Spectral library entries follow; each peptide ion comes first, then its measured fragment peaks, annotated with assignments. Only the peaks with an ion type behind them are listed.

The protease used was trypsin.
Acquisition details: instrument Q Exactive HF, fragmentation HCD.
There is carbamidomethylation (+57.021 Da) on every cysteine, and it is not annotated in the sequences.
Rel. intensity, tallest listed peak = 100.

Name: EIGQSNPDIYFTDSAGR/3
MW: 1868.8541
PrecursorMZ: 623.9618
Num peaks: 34
120.081 71 imm. F
129.066 11 AG internal
136.076 100 imm. Y
143.118 8 IG-CO internal
158.092 9 y1-NH3
171.113 5 IG internal
175.119 15 y1
185.092 5 PD-CO internal
186.087 14 GQ internal
202.082 5 SN internal
213.087 34 PD internal
215.139 32 a2
217.082 4 TD internal
232.140 6 y2
243.134 7 b2
282.145 6 b3-H2O
299.171 10 IGQ internal
303.177 7 y3
326.171 9 PDI internal
390.209 42 y4
410.203 12 b4-H2O
497.231 5 b5-H2O
505.235 31 y5
606.283 68 y6
611.278 8 b6-H2O
629.289 10 b6
735.346 7 y7-H2O
753.352 54 y7
841.371 11 b8
898.403 6 y8-H2O
916.414 45 y8
954.451 8 b9
1029.496 10 y9
1241.579 5 y11
P(correct): 0.90

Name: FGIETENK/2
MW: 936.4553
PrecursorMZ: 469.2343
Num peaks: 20
102.056 4 imm. E
120.081 100 imm. F
129.102 22 y1-H2O
130.086 5 y1-NH3
143.118 6 GI-CO internal
147.113 8 y1
171.113 3 GI internal
177.103 8 a2
205.097 12 b2
237.124 2 y4-H2O(2+)
243.134 2 IE internal
244.129 3 y2-NH3
261.156 20 y2
372.188 4 y3-H2O
390.198 4 y3
491.247 13 y4
602.280 9 y5-H2O
620.289 17 y5
733.374 7 y6
790.393 23 y7
P(correct): 0.99

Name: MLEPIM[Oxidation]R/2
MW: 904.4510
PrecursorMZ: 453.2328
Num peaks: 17
102.055 12 imm. E
104.053 12 imm. M
175.119 18 y1
217.137 100 a2
234.650 3 y4-CH4SO(2+)
245.132 19 b2
266.649 8 y4(2+)
322.154 5 y2
374.174 3 b3
435.239 3 y3
468.293 55 y4-CH4SO
532.291 46 y4
597.335 32 y5-CH4SO
643.325 4 y5-H2O
661.334 25 y5
710.420 12 y6-CH4SO
774.415 9 y6
P(correct): 0.99

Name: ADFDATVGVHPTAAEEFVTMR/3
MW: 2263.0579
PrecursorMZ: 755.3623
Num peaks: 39
110.071 29 imm. H
120.080 100 imm. F
159.076 15 a2
175.118 6 y1
187.070 18 b2
235.106 19 DF-CO internal
235.118 11 HP internal
237.134 3 VH internal
258.143 3 TVG internal
263.101 26 DF internal
288.117 4 DAT internal
294.154 12 GVH internal
334.138 9 b3
378.127 8 DFD internal
393.222 7 VGVH internal
407.206 3 y3
431.154 4 b4-H2O
449.164 8 b4
506.272 3 y4
626.302 6 y11(2+)
653.340 8 y5
685.827 13 y12-H2O(2+)
694.832 14 y12(2+)
772.876 15 y14(2+)
782.382 7 y6
822.409 11 y15(2+)
872.934 17 y16(2+)
899.446 5 y17-H2O(2+)
908.452 18 y17(2+)
911.423 5 y7
956.957 4 y18-H2O(2+)
965.964 18 y18(2+)
982.460 8 y8
1039.498 7 y19(2+)
1053.495 7 y9
1136.535 3 y10-H2O
1154.545 10 y10
1251.597 81 y11
1388.655 11 y12
P(correct): 0.99